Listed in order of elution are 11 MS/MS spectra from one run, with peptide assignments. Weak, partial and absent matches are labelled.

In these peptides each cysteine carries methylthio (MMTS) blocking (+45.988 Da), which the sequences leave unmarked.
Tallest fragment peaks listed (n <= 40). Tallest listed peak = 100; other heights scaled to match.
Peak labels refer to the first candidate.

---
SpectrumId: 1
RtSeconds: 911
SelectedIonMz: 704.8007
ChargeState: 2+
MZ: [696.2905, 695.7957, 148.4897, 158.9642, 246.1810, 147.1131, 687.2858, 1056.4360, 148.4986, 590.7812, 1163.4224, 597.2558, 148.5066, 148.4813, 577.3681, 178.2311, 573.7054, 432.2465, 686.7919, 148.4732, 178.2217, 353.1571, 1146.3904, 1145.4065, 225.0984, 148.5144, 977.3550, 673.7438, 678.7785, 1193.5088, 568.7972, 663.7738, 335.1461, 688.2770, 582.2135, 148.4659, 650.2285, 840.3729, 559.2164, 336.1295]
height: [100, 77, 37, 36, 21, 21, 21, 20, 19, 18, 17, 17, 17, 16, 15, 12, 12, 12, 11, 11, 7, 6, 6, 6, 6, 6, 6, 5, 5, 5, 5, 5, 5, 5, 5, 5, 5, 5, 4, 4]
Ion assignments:
147.1131	y_1
246.1810	y_2
432.2465	y_4
840.3729	y_8
1056.4360	y_10
1193.5088	y_11
597.2558	y_11^2
353.1571	b_3
977.3550	b_9
1163.4224	b_11
582.2135	b_11^2
335.1461	b_3-18
336.1295	b_3-17
1145.4065	b_11-18
1146.3904	b_11-17
573.7054	b_11-17^2
695.7957	precursor-18^2
696.2905	precursor-17^2
225.0984	int SH
Match: QSHSESSPDGEVK and a sodium ion in place of a proton (+21.982 Da), position not fixed by the fragments
Match confidence: probable, 90%
Source protein: Serine/arginine repetitive matrix protein 2 (Srrm2, Q8BTI8)
Protein positions: 845-857

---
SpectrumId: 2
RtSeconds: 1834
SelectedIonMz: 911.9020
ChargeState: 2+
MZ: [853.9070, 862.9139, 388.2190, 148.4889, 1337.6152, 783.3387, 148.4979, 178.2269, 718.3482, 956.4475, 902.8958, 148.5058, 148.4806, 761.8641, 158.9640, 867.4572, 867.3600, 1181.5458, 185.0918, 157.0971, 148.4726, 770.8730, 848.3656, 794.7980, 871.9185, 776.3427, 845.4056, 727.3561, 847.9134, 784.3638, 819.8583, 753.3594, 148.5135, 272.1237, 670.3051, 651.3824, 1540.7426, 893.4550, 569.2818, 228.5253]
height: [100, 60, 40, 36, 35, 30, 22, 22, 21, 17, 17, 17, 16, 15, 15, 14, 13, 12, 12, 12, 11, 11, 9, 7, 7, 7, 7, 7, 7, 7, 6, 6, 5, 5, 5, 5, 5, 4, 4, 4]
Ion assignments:
388.2190	y_4
867.3600	y_8
670.3051	y_13^2
776.3427	y_15^2
819.8583	y_16^2
185.0918	b_2
272.1237	b_3
956.4475	b_10
1181.5458	b_12
727.3561	y_15-98^2
1540.7426	y_16-98
770.8730	y_16-98^2
1337.6152	b_14-98
157.0971	a_2
862.9139	precursor-98^2
902.8958	precursor-18^2
Match: SPSPDSAASRPQSS(+79.97)PGSK
Match confidence: likely, 80%
Other candidates: SPSPDSAASRPQS(+79.97)SPGSK (unlikely, 10%)
Source protein: MKIAA0670 protein (Acin1, Q80TU6)
Protein positions: 533-550

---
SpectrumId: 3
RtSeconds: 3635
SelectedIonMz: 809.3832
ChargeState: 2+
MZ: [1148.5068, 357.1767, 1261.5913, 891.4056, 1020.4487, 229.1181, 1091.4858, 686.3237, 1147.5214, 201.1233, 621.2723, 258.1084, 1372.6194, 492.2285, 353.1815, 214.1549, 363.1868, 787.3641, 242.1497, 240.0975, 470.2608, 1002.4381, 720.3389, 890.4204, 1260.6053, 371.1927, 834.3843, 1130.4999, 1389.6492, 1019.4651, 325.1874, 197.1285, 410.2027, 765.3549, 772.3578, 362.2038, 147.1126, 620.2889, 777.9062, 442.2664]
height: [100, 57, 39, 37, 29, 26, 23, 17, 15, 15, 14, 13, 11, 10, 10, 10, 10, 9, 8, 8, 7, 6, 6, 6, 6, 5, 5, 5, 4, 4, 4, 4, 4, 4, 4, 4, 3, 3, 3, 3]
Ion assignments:
147.1126	y_1
363.1868	y_3
492.2285	y_4
621.2723	y_5
720.3389	y_6
834.3843	y_7
891.4056	y_8
1020.4487	y_9
1091.4858	y_10
1148.5068	y_11
1261.5913	y_12
1389.6492	y_13
229.1181	b_2
357.1767	b_3
470.2608	b_4
1002.4381	y_9-18
1130.4999	y_11-18
1372.6194	y_13-17
686.3237	y_13-18^2
201.1233	a_2
442.2664	a_4
214.1549	int QL-28
240.0975	int EQ-18
242.1497	int QL
258.1084	int EQ
353.1815	int EQL-18
371.1927	int EQL
Match: VEQLGAEGNVEESQ(+0.98)K
Match confidence: probable, 95%
Monoisotopic mass: 1616.7530 Da
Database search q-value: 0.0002
Source protein: Putative RNA-binding protein Luc7-like 2 (Luc7l2, Q7TNC4)
Protein positions: 140-154

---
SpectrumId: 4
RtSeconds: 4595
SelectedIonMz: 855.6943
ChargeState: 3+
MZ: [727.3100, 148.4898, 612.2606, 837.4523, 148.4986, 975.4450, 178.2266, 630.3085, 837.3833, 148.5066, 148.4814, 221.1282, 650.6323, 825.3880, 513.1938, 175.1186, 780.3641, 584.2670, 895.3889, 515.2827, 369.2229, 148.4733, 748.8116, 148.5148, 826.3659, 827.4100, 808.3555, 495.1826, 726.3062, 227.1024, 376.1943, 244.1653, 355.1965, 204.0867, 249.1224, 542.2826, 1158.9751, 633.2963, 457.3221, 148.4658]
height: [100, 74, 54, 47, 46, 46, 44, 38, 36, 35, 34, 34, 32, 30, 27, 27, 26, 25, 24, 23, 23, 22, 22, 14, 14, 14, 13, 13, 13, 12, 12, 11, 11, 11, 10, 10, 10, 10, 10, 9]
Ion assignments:
175.1186	y_1
376.1943	y_3
633.2963	y_5
780.3641	y_6
895.3889	y_7
748.8116	y_12^2
975.4450	y_16^2
249.1224	b_2
221.1282	a_2
Match: TFCSEPEKVDKDNEDFQESNR at M+2
Match confidence: probable, 90%
Monoisotopic mass: 2562.0639 Da
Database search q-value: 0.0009
Source protein: Ceruloplasmin (Cp, Q61147)
Protein positions: 237-257

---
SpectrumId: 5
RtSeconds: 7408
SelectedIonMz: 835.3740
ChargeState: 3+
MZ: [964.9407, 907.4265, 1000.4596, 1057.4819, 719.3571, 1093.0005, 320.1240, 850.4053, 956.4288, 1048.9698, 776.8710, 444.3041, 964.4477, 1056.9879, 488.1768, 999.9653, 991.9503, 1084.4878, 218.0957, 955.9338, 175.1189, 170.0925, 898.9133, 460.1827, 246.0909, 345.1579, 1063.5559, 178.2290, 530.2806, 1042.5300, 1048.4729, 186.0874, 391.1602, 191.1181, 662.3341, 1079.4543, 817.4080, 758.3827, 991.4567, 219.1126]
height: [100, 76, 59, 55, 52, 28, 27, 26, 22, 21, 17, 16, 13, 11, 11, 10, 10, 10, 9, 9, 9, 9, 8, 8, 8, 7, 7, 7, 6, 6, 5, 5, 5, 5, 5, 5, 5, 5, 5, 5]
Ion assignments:
175.1189	y_1
444.3041	y_3
530.2806	y_9^2
662.3341	y_11^2
719.3571	y_12^2
776.8710	y_13^2
850.4053	y_14^2
907.4265	y_15^2
964.9407	y_16^2
1000.4596	y_17^2
1057.4819	y_18^2
1093.0005	y_19^2
320.1240	b_3
391.1602	b_4
758.3827	y_6-17
1042.5300	y_9-17
898.9133	y_15-17^2
955.9338	y_16-18^2
956.4288	y_16-17^2
991.4567	y_17-18^2
991.9503	y_17-17^2
1048.4729	y_18-18^2
1048.9698	y_18-17^2
1084.4878	y_19-17^2
488.1768	b_5-17
186.0874	int AN
191.1181	int FA-28
219.1126	int FA
Match: GDFANAN(+0.98)NFDNTYGQVSEDLRR
Match confidence: probable, 85%
Other candidates: GDFAN(+0.98)ANNFDNTYGQVSEDLRR (unlikely, 10%)
Monoisotopic mass: 2503.1000 Da
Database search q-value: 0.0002
Source protein: Fibrinogen alpha chain (Fga, E9PV24)
Protein positions: 116-137

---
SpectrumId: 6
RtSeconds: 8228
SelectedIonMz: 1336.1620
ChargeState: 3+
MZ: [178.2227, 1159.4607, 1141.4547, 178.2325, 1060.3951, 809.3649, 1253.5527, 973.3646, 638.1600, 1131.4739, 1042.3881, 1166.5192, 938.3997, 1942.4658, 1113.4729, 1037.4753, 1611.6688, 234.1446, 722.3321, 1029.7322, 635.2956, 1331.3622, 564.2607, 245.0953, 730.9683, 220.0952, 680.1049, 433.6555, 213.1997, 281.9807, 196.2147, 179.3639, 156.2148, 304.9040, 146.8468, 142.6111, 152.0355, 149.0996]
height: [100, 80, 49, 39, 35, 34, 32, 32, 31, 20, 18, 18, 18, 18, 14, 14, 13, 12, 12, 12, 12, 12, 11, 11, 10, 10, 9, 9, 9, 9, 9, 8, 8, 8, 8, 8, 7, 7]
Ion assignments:
234.1446	y_2
564.2607	y_5
635.2956	y_6
722.3321	y_7
809.3649	y_8
938.3997	y_9
1037.4753	y_10
1166.5192	y_11
1253.5527	y_12
973.3646	b_8
1060.3951	b_9
1159.4607	b_10
1042.3881	b_9-18
1141.4547	b_10-18
1131.4739	a_10
245.0953	int PM(+15.99)
638.1600	int PM(+15.99)ECD
Match: HFSEDNNESVPM(+15.99)ECDSFCSDQNESEVESSANTDSK at M+1
Match confidence: probable, 85%
Other candidates: HFSEDNNESVP(+15.99)MECDSFCSDQNESEVESSANTDSK at M+1 (unlikely, 5%)
Monoisotopic mass: 4004.4547 Da
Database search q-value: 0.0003
Source protein: MKIAA3013 protein (Scaf11, Q6ZPE9)
Protein positions: 764-798

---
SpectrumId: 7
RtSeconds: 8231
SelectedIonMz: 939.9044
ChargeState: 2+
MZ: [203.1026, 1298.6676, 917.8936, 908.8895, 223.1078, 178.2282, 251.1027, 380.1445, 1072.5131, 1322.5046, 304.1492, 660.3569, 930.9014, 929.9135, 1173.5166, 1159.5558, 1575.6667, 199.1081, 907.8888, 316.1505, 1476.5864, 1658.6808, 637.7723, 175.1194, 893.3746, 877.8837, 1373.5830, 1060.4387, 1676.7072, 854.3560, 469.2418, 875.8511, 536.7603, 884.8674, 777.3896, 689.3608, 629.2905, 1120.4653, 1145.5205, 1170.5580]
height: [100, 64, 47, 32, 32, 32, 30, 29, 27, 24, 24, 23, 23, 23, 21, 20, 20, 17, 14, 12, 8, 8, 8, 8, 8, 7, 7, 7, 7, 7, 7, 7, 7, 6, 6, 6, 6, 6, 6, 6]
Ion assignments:
203.1026	y_2
304.1492	y_3
1060.4387	b_11
1173.5166	b_12
1322.5046	b_13
1476.5864	b_15
1575.6667	b_16
1676.7072	b_17
1658.6808	b_17-18
1145.5205	a_12
930.9014	precursor-18^2
Match: DSPTGSSGSFHLCPGVTPS
Match confidence: probable, 90%
Monoisotopic mass: 1877.7924 Da
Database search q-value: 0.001
Source protein: Serine/arginine repetitive matrix protein 2 (Srrm2, Q8BTI8)
Protein positions: 992-1010

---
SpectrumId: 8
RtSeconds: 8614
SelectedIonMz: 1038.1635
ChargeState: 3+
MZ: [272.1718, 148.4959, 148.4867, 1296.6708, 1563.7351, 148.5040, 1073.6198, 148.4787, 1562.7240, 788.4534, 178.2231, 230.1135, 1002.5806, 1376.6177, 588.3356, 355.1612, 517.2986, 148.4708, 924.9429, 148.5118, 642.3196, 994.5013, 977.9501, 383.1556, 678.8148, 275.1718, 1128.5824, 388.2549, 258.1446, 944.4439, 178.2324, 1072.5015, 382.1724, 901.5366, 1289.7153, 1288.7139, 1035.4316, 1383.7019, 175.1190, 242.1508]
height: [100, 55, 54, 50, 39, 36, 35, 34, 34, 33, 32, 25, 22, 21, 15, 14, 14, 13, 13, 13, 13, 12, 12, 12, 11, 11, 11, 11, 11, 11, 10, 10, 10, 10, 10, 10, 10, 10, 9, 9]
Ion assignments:
275.1718	y_2
388.2549	y_3
517.2986	y_4
588.3356	y_5
788.4534	y_7
901.5366	y_8
1002.5806	y_9
1073.6198	y_10
1288.7139	y_12
944.4439	b_9
1072.5015	b_10
258.1446	y_2-17
1289.7153	y_12 M+1
Match: LPSSSTWGQQSNTATCQSQATLSLAEIQK at M+1
Match confidence: probable, 90%
Monoisotopic mass: 3110.4649 Da
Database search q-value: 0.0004
Source protein: GRB10-interacting GYF protein 2 (Gigyf2, Q6Y7W8)
Protein positions: 924-952

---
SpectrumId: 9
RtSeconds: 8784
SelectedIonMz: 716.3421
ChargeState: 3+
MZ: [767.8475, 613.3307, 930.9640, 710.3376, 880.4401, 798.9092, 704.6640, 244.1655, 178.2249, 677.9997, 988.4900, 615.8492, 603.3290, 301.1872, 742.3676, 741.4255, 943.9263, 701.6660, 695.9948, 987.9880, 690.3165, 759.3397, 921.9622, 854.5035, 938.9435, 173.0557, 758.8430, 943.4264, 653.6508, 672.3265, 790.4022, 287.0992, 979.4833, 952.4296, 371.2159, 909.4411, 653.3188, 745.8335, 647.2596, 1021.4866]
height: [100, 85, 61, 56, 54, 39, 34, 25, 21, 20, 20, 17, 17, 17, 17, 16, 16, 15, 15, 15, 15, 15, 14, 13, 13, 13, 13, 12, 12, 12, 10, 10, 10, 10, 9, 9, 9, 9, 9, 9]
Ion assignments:
244.1655	y_2
613.3307	y_6
741.4255	y_7
371.2159	y_7^2
767.8475	b_12^2
952.4296	b_16^2
790.4022	y_13-18^2
758.8430	b_12-18^2
759.3397	b_12-17^2
943.4264	b_16-18^2
943.9263	b_16-17^2
710.3376	precursor-18^3
Match: NGNTYLEWYLQKPGQSPK with an aluminium ion in place of three protons (+23.958 Da); the site is not settled
Match confidence: unlikely, 30%

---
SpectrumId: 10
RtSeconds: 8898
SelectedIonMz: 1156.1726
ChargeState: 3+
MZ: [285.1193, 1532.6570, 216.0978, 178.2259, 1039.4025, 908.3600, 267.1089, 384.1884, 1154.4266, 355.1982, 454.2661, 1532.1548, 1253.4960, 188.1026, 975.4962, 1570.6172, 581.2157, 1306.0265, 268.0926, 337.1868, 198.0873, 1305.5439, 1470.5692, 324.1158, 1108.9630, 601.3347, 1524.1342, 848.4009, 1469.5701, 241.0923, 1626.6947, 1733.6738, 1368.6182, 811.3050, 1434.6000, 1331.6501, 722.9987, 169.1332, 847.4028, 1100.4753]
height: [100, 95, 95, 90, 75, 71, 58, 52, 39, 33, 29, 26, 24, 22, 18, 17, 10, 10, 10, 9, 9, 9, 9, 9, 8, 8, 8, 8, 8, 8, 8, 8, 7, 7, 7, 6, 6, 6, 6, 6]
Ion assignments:
324.1158	y_2
581.2157	y_5
811.3050	y_7
908.3600	y_8
1039.4025	y_9
1154.4266	y_10
1253.4960	y_11
1469.5701	y_13
1570.6172	y_14
1733.6738	y_15
1108.9630	y_19^2
1532.1548	y_27^2
216.0978	b_2
198.0873	b_2-18
285.1193	b_3-18
384.1884	b_4-18
188.1026	a_2
337.1868	int KPE-18
355.1982	int KPE
454.2661	int PVSAV
601.3347	int PVSAVF
1470.5692	y_13 M+1
1532.6570	y_27^2 M+1
Match: NTSVPVSAVFMDKPEEYTSEVDMPTEAGECR at M+2
Match confidence: probable, 90%
Monoisotopic mass: 3463.4928 Da
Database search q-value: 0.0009
Source protein: Little elongation complex subunit 2 (Ice2, Q3UZ18)
Protein positions: 350-380

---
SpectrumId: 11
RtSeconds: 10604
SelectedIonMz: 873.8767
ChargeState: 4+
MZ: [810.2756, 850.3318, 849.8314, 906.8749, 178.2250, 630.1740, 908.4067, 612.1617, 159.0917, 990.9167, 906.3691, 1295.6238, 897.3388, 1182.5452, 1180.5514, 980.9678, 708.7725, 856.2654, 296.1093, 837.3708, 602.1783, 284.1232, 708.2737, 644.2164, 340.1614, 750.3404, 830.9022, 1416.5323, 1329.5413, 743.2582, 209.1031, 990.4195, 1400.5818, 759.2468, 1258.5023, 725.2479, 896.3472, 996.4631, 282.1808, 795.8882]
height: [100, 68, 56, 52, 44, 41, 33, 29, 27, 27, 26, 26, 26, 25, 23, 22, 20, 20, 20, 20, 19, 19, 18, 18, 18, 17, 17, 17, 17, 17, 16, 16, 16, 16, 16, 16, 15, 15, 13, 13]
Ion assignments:
296.1093	y_2
897.3388	y_7
1258.5023	y_10
1329.5413	y_11
1400.5818	y_12
209.1031	b_2
708.2737	b_12^2
849.8314	b_15^2
906.3691	b_16^2
990.4195	b_18^2
282.1808	int LPA
284.1232	int PAD
708.7725	b_12^2 M+1
850.3318	b_15^2 M+1
906.8749	b_16^2 M+1
990.9167	b_18^2 M+1
Match: AHCLSEVEHDTM(+15.99)PADLPAIAADFVEDQ(+0.98)EVCK
Match confidence: likely, 75%

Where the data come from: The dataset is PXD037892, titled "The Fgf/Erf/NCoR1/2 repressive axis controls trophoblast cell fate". The sample was prepared from Mus musculus. The study asks how Fgf/Erk signalling inhibition in mouse trophoblast stem cells turns the repressor Erf into a partner of the NCoR1/2 co-repressor complex to drive differentiation. Flag-tagged Erf or Tbl1x was pulled down from nuclear extracts of PD0325901-treated cells and interactors were identified by mass spectrometry. These two runs are Tbl1x-3xFlag pull-downs after PD treatment. The sample: strain: TSGFP trophoblast stem cell line; material: trophoblast stem cells; genotype: Tbl1x-3xFlag overexpression; treatment: PD0325901; dose: 3 µM; extract: anti-FLAG co-immunoprecipitation of nuclear extract, on-bead digest; method: Orbitrap Fusion Lumos. The digestion used trypsin. Method used for fragmentation: HCD.